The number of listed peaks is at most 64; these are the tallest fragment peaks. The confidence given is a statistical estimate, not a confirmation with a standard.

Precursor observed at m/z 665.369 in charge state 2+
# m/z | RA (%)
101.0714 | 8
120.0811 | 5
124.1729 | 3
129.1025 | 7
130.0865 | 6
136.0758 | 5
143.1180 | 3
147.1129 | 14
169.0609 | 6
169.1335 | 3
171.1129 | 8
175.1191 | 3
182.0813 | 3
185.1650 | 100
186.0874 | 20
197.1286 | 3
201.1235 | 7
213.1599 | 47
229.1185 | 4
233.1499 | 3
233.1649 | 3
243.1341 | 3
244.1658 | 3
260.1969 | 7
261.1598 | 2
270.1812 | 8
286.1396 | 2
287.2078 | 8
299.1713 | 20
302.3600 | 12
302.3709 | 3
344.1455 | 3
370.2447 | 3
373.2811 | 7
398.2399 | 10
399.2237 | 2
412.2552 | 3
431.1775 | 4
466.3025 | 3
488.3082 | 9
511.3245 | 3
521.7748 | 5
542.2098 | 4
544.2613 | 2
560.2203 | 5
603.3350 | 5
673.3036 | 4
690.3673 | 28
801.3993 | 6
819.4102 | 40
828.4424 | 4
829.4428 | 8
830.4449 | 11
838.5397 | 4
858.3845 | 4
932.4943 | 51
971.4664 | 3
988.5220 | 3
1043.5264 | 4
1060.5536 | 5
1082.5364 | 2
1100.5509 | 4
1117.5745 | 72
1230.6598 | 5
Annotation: y(1) +K = 147.1129; y(2) +I = 260.1969; y(3) +L = 373.2811; y(4) +D = 488.3082; y(5) +D = 603.3350; y(6) +S = 690.3673; y(7) +E = 819.4102; y(8) +L = 932.4943; y(9) +Q = 1060.5536; y(10) +G = 1117.5745; y(11) +L = 1230.6598; b(2) +VL = 213.1599; b(3) +G = 270.1812; b(4) +Q = 398.2399; b(5) +L = 511.3245; y(1)-H2O = 129.1025; y(1)-NH3 = 130.0865; y(7)-H2O = 801.3993; y(9)-NH3 = 1043.5264; y(9)-H2O 2+ = 521.7748; y(10)-NH3 = 1100.5509; a(2) = 185.1650; a(4) = 370.2447; LG-CO internal = 143.1180; LG internal = 171.1129; GQ internal = 186.0874; DL-CO internal = 201.1235; DL internal = 229.1185; LE internal = 243.1341; LGQ internal = 299.1713; DDL internal = 344.1455; LGQL internal = 412.2552; SDDL internal = 431.1775; Imm-Q = 101.0714
Proposed peptides:
1) VLGQLESDDLIK (0.99)
Chemical formula: C58H100N14O21
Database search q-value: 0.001
Organism: Legionella pneumophila
Neutral mass: 1328.723 Da

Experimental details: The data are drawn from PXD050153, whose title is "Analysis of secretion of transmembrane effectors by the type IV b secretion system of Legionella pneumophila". Organism: Legionella pneumophila. enzyme=trypsin. How were the spectra acquired? On Q Exactive, using HCD.